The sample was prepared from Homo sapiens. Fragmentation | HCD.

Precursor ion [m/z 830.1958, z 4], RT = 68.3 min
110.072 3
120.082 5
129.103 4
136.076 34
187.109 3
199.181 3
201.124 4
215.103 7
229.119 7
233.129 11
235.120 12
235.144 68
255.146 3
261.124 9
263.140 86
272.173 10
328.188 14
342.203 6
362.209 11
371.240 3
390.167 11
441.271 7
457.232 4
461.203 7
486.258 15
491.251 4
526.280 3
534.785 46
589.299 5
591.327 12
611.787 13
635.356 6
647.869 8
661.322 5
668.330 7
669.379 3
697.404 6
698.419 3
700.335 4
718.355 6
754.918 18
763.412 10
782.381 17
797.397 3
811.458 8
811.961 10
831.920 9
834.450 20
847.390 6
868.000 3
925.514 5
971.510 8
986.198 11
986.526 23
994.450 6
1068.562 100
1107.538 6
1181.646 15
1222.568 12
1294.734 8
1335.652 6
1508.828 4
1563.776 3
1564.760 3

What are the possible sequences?
VYVPYEAKEEFLDLLDVLLPHAQTYVPR
Assignment confidence: 0.99
Other contenders: none

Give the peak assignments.
imm H = 110.072 | imm F = 120.082 | imm Y = 136.076 | internal DV-CO = 187.109 | internal LD-CO = 201.124 | internal DV = 215.103 | internal LD = 229.119 | internal PY-CO = 233.129 | internal PH = 235.120 | a2+ = 235.144 | y2-NH3+ = 255.146 | internal PY = 261.124 | b2+ = 263.140 | y2+ = 272.173 | internal LDV = 328.188 | internal LDL = 342.203 | b3+ = 362.209 | y3+ = 371.240 | internal PYE = 390.167 | internal LLDV = 441.271 | internal DLLD = 457.232 | internal PYEA = 461.203 | y8++ = 486.258 | y9++ = 534.785 | internal PYEAK = 589.299 | y10++ = 591.327 | y5+ = 635.356 | y11++ = 647.869 | y12++ = 697.404 | y13++ = 754.918 | y6+ = 763.412 | y14++ = 811.458 | y14++ iso1 = 811.961 | y7+ = 834.450 | y15++ = 868.000 | y16++ = 925.514 | y8+ = 971.510 | y25+++ = 986.198 | y25+++ iso1 = 986.526 | y9+ = 1068.562 | y10+ = 1181.646 | y11+ = 1294.734 | y13+ = 1508.828

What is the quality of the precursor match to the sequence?
m/z calculated: 830.1919. Resulting error: +4.7 ppm.

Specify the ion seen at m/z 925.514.
The peak at m/z 925.514 is the ion y16++, which here means the last 16 residues (DLLDVLLPHAQTYVPR), charge 2+.